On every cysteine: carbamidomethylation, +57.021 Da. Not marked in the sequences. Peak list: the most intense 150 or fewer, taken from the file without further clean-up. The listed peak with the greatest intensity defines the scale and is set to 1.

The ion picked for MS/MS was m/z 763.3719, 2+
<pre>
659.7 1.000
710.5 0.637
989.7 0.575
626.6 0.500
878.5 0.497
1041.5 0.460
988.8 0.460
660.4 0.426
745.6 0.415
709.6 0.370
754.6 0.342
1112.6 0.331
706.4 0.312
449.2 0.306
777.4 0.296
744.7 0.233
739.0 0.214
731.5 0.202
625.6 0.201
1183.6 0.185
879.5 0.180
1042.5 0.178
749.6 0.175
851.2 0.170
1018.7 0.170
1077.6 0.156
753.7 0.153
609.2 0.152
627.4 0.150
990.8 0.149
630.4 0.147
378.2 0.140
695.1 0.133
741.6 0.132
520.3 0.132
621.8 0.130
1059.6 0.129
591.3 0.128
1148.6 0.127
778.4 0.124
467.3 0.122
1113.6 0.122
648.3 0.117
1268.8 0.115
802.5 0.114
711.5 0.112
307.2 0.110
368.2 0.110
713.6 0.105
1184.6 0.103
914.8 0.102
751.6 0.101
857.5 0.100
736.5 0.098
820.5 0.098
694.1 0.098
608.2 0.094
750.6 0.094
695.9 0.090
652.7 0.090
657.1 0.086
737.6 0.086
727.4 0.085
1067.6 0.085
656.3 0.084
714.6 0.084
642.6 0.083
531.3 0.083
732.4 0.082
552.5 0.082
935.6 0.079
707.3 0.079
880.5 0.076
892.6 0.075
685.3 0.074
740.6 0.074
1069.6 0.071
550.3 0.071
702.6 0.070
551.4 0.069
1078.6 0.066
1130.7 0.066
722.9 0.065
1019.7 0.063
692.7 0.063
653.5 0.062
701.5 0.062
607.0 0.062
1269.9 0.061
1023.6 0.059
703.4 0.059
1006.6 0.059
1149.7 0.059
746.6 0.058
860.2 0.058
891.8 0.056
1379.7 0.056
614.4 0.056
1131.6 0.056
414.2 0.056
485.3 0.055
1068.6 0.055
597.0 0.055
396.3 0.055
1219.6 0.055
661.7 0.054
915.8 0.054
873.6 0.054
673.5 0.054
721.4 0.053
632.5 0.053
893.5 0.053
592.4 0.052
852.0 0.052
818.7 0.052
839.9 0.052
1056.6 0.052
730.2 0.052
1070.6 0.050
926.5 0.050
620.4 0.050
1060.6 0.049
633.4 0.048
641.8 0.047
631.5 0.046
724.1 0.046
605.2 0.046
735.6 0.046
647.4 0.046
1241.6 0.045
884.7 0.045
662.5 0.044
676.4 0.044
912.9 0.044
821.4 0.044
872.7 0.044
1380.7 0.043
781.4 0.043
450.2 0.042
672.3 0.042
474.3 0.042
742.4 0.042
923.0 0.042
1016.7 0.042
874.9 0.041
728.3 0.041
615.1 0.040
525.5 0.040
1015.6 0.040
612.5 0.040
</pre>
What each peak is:
y2 307.2
y3 378.2
b5-H2O 396.3
y4 449.2
y4 isotope 450.2
b6-H2O 467.3
b6 485.3
y5 520.3
y6 591.3
a7 620.4
b7-H2O 630.4
b7-H2O isotope 631.5
b7 648.3
y7 706.4
y7 isotope 707.3
a8 721.4
b8-H2O 731.5
b8-H2O isotope 732.4
b8 749.6
b8 isotope 750.6
prec-H2O 2+ 754.6
y8 777.4
y8 isotope 778.4
b9-H2O 802.5
b9 820.5
b9 isotope 821.4
y9 878.5
y9 isotope 879.5
b10 935.6
b11 1006.6
y10-H2O 1023.6
y10 1041.5
y10 isotope 1042.5
b12-H2O 1059.6
b12-H2O isotope 1060.6
b12 1077.6
b12 isotope 1078.6
y11 1112.6
y11 isotope 1113.6
b13-H2O 1130.7
b13-H2O isotope 1131.6
b13 1148.6
b13 isotope 1149.7
y12 1183.6
y12 isotope 1184.6
b14 1219.6
b15 1379.7
b15 isotope 1380.7
Candidates, best first:
1. GVSVAAYTADAAAACK (99%)
Modified residues: only the fixed ones; Elemental formula: C64H104N18O23S; Calculated monoisotopic mass: 1524.7242 Da; Bond coverage: 12 of 15; Source protein: Fe-assimilating protein 1 (h43, Q9LD42); Peptide ends: one end was not made by the enzyme; Stretches of unproven order: G1-V4

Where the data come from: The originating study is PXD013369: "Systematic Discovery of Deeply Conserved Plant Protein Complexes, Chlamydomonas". Species sampled: Chlamydomonas reinhardtii. Sample conditions: run type: fraction series; strain: UTEX 2337 (cell wall-less); material: whole cells; extract: nuclear extract (CelLytic PN kit); method: size exclusion fractionation (BioSep-SEC-s4000), Orbitrap Fusion; fraction: 27. Peptides were produced with trypsin as the protease. MS2 resolution: low (0.5 m/z tolerance).